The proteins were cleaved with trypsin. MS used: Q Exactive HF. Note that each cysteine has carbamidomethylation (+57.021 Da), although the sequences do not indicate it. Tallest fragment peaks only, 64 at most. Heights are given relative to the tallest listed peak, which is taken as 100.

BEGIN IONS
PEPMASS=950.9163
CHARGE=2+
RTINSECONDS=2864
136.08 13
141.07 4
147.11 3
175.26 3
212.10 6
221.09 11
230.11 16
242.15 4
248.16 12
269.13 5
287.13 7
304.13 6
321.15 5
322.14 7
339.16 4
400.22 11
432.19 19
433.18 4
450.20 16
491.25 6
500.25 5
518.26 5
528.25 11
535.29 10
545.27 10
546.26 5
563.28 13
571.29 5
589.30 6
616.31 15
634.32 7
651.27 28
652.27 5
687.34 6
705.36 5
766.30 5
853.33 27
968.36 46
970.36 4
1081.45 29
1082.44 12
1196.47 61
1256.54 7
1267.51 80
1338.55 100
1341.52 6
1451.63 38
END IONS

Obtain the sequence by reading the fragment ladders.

In neutral form, the 2+ precursor at m/z 950.9163 has a mass of 1899.818 Da.

y series, C-terminal residue first, counted from water plus a proton (19.018):
y1 147.11: +128.09 = K
y2 248.16: +101.05 = T
y ion 491.25: +243.09 = a mass that would fit D + Q, or E + N, or G + W
y ion 651.27: +160.02 = C(+57.02)
y ion 766.30: +115.03 = D
y ion 853.33: +87.03 = S
y ion 968.36: +115.03 = D
y ion 1081.45: +113.09 = L/I
y ion 1196.47: +115.02 = D
y ion 1267.51: +71.04 = A
y ion 1338.55: +71.04 = A
y ion 1451.63: +113.08 = L/I
Intact peptide (MH+) less the final y ion: 449.20 = a stretch that the mass alone does not identify

b series, N-terminal residue first, counted from a proton (1.007):
b2 221.09: +220.08 = a mass that would fit G + Y
b3 322.14: +101.05 = T
b4 450.20: +128.06 = Q
b5 563.28: +113.08 = L/I
b6 634.32: +71.04 = A
b7 705.36: +71.04 = A

From these steps alone: [gap 220.08]TQLAADLDSDC[gap 243.09]TK. Read L as L or I.

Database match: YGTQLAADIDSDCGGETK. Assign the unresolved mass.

220.08 Da is YG, whose residues add up to 220.085.
243.09 Da is GGE, whose residues add up to 243.086.
Total: 1899.816 Da calculated, 1899.818 Da from the precursor.

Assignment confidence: 0.99
Fragment ions:
147.11,y1
248.16,y2
491.25,y5
651.27,y6
766.30,y7
853.33,y8
968.36,y9
1081.45,y10
1196.47,y11
1267.51,y12
1338.55,y13
1451.63,y14
221.09,b2
322.14,b3
450.20,b4
563.28,b5
634.32,b6
705.36,b7
304.13,b3-H2O
432.19,b4-H2O
545.27,b5-H2O
546.26,b5-NH3
616.31,b6-H2O
687.34,b7-H2O
535.29,a5
212.10,int. TQ-H2O
230.11,int. TQ
242.15,int. QL
269.13,int. GTQ-H2O
287.13,int. GTQ
400.22,int. GTQL
136.08,immonium Y